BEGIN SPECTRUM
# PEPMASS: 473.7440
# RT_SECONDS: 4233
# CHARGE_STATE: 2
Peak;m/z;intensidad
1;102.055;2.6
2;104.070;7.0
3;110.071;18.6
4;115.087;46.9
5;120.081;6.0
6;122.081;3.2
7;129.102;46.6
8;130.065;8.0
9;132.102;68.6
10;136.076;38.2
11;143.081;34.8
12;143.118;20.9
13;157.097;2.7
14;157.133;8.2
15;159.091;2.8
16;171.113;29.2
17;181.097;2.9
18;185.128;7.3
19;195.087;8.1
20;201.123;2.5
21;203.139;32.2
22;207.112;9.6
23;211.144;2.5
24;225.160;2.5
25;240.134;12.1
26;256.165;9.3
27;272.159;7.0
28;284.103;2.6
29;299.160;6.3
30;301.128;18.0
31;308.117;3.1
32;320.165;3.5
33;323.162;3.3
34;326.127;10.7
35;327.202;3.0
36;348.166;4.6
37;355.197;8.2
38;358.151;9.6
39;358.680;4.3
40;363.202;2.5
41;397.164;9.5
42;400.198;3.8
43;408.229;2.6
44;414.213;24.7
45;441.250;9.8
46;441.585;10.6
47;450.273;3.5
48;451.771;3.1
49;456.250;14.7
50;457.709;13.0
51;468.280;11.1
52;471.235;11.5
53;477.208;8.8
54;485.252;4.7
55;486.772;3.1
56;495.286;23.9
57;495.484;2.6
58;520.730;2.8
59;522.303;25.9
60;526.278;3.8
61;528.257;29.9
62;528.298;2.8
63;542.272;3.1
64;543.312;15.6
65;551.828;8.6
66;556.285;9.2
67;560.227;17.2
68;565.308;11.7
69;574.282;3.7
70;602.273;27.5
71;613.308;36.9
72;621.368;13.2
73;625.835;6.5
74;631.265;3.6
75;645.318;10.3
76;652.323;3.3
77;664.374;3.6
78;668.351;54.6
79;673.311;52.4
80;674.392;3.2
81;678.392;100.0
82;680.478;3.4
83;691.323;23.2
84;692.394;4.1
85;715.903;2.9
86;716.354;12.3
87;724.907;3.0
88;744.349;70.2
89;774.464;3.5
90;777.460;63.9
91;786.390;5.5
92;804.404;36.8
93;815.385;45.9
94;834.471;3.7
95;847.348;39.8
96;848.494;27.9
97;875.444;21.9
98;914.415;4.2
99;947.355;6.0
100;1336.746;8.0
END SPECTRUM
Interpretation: AALYHGMAL
Probability correct: 99%
Precursor mass error: -0.8 ppm
Share of listed intensity explained: 40%
Bond coverage: 8 of 8
Protein match: RNA polymerase II-associated protein 1 (RPAP1, Q9BWH6)
Protein positions: 976-984
Precursor neutral mass: 945.473 Da
Residues whose order the peaks leave open: none
Identified fragments: immonium H = 110.071, a2+ = 115.087, y1+ = 132.102, immonium Y = 136.076, b2+ = 143.081, y2-H2O+ = 185.128, y2+ = 203.139, b3+ = 256.165, internal HGM = 326.127, internal YHG = 358.151, internal HGMA = 397.164, internal LYH = 414.213, internal LYHG = 471.235, internal ALYH = 485.252, y5+ = 528.257, b5+ = 556.285, b6+ = 613.308, y6+ = 691.323, a7+ = 716.354, b7+ = 744.349, y7+ = 804.404, b8+ = 815.385, y8+ = 875.444
Likely co-fragmented peptide: VAVGVYARL, charge 2, m/z 474.29; its peaks: b2+ = 171.113, b4+ = 327.202, y4+ = 522.303, y5+ = 621.368, y6+ = 678.392, y7+ = 777.460, y8+ = 848.494

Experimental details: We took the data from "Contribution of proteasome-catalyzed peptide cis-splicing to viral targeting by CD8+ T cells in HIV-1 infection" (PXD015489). Sampled organism(s): Homo sapiens. Experimental condition: strain: CD4.221 HLA-C*03:03 transfectant; material: B cell line cells; treatment: HIV-1 NL4-3 infection; extract: HLA class I-bound peptides (W6/32 immunoprecipitation). The peptides were analyzed without enzymatic digestion. The peptides were measured on Orbitrap Fusion Lumos.